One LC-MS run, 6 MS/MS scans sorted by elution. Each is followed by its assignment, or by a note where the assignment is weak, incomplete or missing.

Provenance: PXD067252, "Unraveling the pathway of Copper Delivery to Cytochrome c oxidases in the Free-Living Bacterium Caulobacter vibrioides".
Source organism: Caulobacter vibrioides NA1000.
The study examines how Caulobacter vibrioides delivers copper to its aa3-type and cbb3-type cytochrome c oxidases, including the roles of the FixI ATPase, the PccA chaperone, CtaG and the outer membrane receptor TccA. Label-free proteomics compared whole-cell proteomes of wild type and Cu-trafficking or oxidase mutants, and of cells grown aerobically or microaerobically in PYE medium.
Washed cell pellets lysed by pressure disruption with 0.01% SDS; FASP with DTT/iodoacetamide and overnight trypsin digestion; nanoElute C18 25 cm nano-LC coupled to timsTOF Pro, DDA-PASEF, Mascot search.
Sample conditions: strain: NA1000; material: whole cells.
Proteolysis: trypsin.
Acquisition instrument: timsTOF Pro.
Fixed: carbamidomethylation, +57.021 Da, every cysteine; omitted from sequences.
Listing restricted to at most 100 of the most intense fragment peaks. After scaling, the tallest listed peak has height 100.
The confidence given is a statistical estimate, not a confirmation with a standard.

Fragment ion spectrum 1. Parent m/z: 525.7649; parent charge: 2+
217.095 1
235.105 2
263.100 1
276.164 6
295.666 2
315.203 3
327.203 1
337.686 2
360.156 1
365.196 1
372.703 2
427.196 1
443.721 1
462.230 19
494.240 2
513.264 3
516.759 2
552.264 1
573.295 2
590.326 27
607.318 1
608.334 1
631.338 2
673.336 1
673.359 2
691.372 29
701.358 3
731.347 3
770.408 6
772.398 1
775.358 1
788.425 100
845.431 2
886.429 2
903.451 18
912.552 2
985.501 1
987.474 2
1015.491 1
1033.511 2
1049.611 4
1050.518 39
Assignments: 276.164 -> y2, 462.230 -> y4, 590.326 -> y5, 295.666 -> y5++, 691.372 -> y6, 788.425 -> y7, 903.451 -> y8, 263.100 -> b2, 360.156 -> b3, 775.358 -> b7, 573.295 -> y5-NH3, 673.359 -> y6-H2O, 770.408 -> y7-H2O, 886.429 -> y8-NH3, 443.721 -> y8-NH3++, 235.105 -> a2, 516.759 -> precursor-H2O++, 1050.518 -> precursor, 327.203 -> int(PTK), 513.264 -> int(PTKGE)
Best candidate: FDPTKGETR
Estimated probability: 99%
Calculated monoisotopic mass: 1049.5142 Da; Explained intensity: 87%; Stretches of unproven order: G6-E7, T8-R9

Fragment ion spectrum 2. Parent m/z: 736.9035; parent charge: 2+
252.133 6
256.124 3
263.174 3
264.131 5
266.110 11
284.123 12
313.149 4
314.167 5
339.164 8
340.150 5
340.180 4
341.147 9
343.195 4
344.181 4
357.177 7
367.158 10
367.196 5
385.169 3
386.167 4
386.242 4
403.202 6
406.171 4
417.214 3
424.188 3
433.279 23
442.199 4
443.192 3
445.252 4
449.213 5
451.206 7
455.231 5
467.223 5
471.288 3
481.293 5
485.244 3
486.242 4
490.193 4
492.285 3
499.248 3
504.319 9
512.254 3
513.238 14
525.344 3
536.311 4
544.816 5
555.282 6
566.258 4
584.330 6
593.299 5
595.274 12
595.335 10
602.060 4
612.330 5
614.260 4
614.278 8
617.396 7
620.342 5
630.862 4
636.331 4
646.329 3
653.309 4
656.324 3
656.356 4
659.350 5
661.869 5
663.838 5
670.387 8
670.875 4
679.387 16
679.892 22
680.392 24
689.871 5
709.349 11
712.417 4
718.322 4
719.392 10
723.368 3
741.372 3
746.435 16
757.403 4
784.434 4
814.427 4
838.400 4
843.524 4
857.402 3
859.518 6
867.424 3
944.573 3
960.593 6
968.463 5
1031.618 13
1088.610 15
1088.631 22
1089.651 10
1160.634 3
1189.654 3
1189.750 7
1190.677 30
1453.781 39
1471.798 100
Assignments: 433.279 -> y4, 504.319 -> y5, 617.396 -> y6, 746.435 -> y7, 859.518 -> y8, 1031.618 -> y10, 1088.631 -> y11, 544.816 -> y11++, 595.335 -> y12++, 630.862 -> y13++, 679.387 -> y14++, 284.123 -> b3, 385.169 -> b4, 442.199 -> b5, 513.238 -> b6, 614.278 -> b7, 663.838 -> b14++, 536.311 -> y11-NH3++, 670.387 -> y14-H2O++, 670.875 -> y14-NH3++, 266.110 -> b3-H2O, 367.158 -> b4-H2O, 424.188 -> b5-H2O, 709.349 -> b8-H2O, 838.400 -> b9-H2O, 256.124 -> a3, 357.177 -> a4, 343.195 -> int(GATI), 344.181 -> int(TIE), 499.248 -> int(PATGAT), 679.892 -> y14++ isotope, 680.392 -> y14++ 2nd isotope
Best candidate: N[Deamidated]PATGATIEIAASKK
Estimated probability: 99%
Calculated monoisotopic mass: 1471.7882 Da; Explained intensity: 38%; Stretches of unproven order: A12-K14

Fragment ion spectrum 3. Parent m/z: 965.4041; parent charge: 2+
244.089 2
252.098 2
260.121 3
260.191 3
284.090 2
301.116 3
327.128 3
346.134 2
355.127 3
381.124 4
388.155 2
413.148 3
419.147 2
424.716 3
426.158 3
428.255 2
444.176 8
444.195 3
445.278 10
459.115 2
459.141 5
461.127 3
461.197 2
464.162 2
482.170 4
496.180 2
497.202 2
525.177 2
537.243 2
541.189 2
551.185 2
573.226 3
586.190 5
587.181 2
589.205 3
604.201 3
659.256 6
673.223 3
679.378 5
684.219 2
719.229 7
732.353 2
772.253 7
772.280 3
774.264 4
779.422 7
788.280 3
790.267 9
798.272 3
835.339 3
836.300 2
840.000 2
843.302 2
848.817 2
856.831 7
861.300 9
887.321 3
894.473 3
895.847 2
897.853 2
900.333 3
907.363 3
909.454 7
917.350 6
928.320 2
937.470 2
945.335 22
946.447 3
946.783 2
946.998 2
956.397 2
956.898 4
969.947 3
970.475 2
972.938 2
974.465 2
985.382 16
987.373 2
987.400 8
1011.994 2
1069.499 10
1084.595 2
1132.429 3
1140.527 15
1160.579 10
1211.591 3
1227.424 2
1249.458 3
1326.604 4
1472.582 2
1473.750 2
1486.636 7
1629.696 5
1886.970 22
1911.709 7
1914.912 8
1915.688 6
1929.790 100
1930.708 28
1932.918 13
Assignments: 445.278 -> y4, 679.378 -> y6, 909.454 -> y8, 1069.499 -> y9, 1140.527 -> y10, 1211.591 -> y11, 1326.604 -> y12, 1486.636 -> y13, 444.176 -> b5, 604.201 -> b6, 719.229 -> b7, 790.267 -> b8, 861.300 -> b9, 428.255 -> y4-NH3, 284.090 -> b3-H2O, 355.127 -> b4-H2O, 426.158 -> b5-H2O, 586.190 -> b6-H2O, 587.181 -> b6-NH3, 772.253 -> b8-H2O, 843.302 -> b9-H2O, 956.397 -> precursor-H2O++, 956.898 -> precursor-NH3++, 1929.790 -> precursor
Best candidate: Q[Deamidated]GDAACDAACETAYNALK
Estimated probability: 55%
Also possible: something else (45%)

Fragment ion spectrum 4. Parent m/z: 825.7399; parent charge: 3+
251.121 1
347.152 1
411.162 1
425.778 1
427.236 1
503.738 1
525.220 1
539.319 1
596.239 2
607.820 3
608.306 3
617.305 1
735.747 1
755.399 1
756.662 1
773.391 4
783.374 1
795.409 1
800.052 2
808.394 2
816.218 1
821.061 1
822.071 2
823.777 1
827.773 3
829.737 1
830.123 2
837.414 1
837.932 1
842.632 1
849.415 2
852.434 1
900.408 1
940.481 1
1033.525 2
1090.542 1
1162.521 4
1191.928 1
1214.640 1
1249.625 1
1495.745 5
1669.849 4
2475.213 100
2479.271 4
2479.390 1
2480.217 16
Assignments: 852.434 -> y8, 1214.640 -> y11, 607.820 -> y11++, 1669.849 -> y16, 940.481 -> y18++, 1090.542 -> y21++, 411.162 -> b4, 596.239 -> b6, 347.152 -> b7++, 1162.521 -> b12, 2475.213 -> precursor
Best candidate: GTHN[Deamidated]GQPIPMAGVPQHAAEAYLSK
Estimated probability: 85%
Also possible: something else (15%)
Calculated monoisotopic mass: 2474.2012 Da; Explained intensity: 62%; Stretches of unproven order: G1-H3, G5-Q6, P9-G12, P14-H16, A17-K24

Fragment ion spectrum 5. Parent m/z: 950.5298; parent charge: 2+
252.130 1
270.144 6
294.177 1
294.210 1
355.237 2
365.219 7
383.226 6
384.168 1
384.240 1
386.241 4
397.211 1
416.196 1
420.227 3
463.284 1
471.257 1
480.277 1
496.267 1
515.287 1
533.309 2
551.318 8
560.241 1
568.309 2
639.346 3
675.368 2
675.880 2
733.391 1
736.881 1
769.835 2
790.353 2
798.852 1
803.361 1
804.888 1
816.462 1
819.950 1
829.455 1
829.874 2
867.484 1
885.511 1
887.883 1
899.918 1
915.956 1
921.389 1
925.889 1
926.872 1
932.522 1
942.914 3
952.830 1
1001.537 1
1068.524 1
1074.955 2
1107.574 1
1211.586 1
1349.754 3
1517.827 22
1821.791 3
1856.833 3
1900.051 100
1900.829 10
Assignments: 386.241 -> y4, 515.287 -> y5, 1349.754 -> y14, 675.368 -> y14++, 1517.827 -> y16, 270.144 -> b3, 383.226 -> b4, 480.277 -> b5, 551.318 -> b6, 568.309 -> y6-H2O, 252.130 -> b3-H2O, 365.219 -> b4-H2O, 533.309 -> b6-H2O, 819.950 -> b18-H2O++, 1900.051 -> precursor
Best candidate: PATIPAPVEAAPAKAEAAPK
Estimated probability: 90%
Calculated monoisotopic mass: 1899.0466 Da; Explained intensity: 70%; Stretches of unproven order: P1-T3, P7-A15, A17-K20

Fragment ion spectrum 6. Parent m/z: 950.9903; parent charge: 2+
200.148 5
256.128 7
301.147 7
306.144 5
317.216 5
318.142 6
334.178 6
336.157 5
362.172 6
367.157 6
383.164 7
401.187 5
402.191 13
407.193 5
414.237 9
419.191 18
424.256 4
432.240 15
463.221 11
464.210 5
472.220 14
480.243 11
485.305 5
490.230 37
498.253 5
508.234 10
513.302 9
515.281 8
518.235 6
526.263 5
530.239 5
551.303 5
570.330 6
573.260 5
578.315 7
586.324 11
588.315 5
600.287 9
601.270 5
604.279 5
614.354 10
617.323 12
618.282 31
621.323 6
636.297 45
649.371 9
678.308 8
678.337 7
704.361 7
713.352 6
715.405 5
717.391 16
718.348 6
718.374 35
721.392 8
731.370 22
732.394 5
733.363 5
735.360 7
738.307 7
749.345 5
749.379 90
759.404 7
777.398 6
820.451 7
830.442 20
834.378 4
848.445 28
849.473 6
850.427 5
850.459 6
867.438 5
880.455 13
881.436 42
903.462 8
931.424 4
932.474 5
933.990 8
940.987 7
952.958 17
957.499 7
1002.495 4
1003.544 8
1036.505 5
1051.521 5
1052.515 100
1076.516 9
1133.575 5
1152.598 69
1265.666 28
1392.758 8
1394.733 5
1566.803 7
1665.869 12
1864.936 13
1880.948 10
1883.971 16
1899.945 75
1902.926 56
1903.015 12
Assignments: 317.216 -> y3, 432.240 -> y4, 617.323 -> y6, 718.374 -> y7, 881.436 -> y8, 1152.598 -> y11, 1265.666 -> y12, 336.157 -> b3, 508.234 -> b5, 636.297 -> b6, 749.379 -> b7, 848.445 -> b8, 600.287 -> y6-NH3, 1036.505 -> y10-NH3, 318.142 -> b3-H2O, 419.191 -> b4-H2O, 490.230 -> b5-H2O, 618.282 -> b6-H2O, 731.370 -> b7-H2O, 830.442 -> b8-H2O, 932.474 -> b9-NH3, 480.243 -> a5, 820.451 -> a8, 301.147 -> int(TAQ)
Best candidate: AYTTAQLVTAYTNAN[Deamidated]LGK
Estimated probability: 90%
Calculated monoisotopic mass: 1899.9578 Da; Explained intensity: 42%; Stretches of unproven order: A1-T3, T4-A5, T9-A10, N13-A14, L16-K18